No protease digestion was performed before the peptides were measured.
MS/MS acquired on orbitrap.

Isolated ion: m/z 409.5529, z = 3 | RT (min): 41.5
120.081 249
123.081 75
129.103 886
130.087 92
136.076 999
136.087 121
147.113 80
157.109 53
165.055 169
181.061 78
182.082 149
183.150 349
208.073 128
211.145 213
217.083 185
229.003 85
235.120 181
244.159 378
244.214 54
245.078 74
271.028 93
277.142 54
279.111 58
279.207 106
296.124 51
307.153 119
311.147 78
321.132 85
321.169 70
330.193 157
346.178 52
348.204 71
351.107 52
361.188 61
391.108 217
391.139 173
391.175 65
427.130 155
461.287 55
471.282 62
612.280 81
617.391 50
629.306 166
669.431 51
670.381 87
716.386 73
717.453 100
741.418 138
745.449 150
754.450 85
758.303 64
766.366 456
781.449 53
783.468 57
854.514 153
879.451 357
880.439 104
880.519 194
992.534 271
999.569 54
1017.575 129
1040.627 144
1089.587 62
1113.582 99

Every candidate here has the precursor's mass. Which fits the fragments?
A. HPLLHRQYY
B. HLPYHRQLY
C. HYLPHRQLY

HPLLHRQYY, option A. b and y ions matched to peaks: 10 for A, 5 for B and 3 for C.

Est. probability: 0.99
Annotation: 136.076: imm(Y); 182.082: y_1+; 235.120: b_2+; 330.193: b_3-H2O+; 348.204: b_3+; 461.287: b_4+; 612.280: y_4-NH3+; 617.391: int. PLLHR; 629.306: y_4+; 745.449: int. PLLHRQ; 754.450: b_6+; 766.366: y_5+; 879.451: y_6+; 992.534: y_7+; 1089.587: y_8+